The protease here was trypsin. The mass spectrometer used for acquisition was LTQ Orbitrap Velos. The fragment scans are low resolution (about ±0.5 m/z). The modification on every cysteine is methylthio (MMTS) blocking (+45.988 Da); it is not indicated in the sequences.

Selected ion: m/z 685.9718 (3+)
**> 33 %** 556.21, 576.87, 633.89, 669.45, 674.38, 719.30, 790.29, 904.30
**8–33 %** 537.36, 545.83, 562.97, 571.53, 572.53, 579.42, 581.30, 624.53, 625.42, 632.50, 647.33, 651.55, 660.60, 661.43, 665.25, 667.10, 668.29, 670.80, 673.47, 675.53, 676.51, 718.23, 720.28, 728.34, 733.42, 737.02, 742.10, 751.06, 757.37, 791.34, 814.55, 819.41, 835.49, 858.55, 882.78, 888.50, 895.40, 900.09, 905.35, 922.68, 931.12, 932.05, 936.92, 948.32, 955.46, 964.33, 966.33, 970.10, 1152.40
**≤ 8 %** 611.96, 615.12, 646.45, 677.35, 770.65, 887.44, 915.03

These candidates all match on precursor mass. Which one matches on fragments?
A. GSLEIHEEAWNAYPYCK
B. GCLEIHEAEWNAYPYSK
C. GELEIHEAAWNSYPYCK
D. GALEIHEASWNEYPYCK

Answer: A

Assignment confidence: near certain
Explained peaks: 545.83 (y8++), 556.21 (y4), 576.87 (b10++), 581.30 (y9++), 633.89 (b11++), 669.45 (b12++), 719.30 (y5), 720.28 (y5 13C), 751.06 (b13++), 790.29 (y6), 791.34 (y6 13C), 835.49 (y13++), 887.44 (y7-NH3), 895.40 (b8), 900.09 (y14++), 904.30 (y7), 905.35 (y7 13C), 955.46 (b16++), 966.33 (b9)